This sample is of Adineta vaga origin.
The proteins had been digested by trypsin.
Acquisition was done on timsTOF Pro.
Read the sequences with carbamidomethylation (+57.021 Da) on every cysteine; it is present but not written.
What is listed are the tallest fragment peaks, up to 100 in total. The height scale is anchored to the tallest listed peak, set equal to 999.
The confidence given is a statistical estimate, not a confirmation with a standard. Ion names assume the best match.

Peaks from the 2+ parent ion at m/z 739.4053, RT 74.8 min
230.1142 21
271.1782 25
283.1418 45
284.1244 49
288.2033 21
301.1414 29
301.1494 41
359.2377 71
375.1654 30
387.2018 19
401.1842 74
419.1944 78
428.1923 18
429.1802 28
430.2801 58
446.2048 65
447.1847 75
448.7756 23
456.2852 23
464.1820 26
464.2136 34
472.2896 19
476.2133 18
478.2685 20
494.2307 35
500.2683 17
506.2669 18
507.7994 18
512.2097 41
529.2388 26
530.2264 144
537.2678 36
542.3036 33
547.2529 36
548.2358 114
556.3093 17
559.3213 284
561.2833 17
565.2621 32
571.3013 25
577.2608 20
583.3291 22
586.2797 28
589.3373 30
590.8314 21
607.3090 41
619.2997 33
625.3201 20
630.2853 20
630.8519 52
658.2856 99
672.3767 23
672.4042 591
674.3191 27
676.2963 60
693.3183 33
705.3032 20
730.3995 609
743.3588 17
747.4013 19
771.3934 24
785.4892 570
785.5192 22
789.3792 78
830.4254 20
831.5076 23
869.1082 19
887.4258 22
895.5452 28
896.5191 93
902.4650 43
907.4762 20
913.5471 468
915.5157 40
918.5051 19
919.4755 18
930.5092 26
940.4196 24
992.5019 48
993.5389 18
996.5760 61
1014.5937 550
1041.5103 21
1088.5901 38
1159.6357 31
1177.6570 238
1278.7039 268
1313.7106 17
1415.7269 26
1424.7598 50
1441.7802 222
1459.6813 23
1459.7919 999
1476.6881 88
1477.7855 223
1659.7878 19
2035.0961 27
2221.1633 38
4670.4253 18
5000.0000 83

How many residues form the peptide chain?
The peptide has 13 residues.

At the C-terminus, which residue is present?
R = arginine.

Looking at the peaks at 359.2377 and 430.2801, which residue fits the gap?
The difference is 71.0424, which corresponds to alanine (A), residue mass 71.0371.

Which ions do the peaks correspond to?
{"y(2)": 288.20, "y(3)": 359.24, "y(4)": 430.28, "y(5)": 559.32, "y(6)": 672.40, "y(7)": 785.49, "y(8)": 913.55, "y(9)": 1014.59, "y(9)++": 507.80, "y(10)": 1177.66, "y(10)++": 589.34, "y(11)": 1278.70, "b(3)": 301.15, "b(4)": 464.21, "b(5)": 565.26, "b(6)": 693.32, "b(8)": 919.48, "y(2)-NH3": 271.18, "y(8)-H2O": 895.55, "y(8)-NH3": 896.52, "y(9)-H2O": 996.58, "y(10)-H2O": 1159.64, "y(11)-H2O++": 630.85, "b(3)-H2O": 283.14, "b(3)-NH3": 284.12, "b(4)-H2O": 446.20, "b(4)-NH3": 447.18, "b(5)-H2O": 547.25, "b(5)-NH3": 548.24, "b(6)-NH3": 676.30, "b(7)-NH3": 789.38, "b(8)-NH3": 902.47, "a(5)": 537.27, "p-H2O++": 730.40, "internal-TQ": 230.11}

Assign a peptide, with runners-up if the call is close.
* QATYTQILEAALR [confident]

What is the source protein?
Diacylglycerol kinase (EDS130_LOCUS1522, A0A813NBX1, Adineta ricciae), residues 463 to 475; number of other genes with the same peptide: 7.

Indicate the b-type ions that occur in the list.
b3, b4, b5, b6 and b8.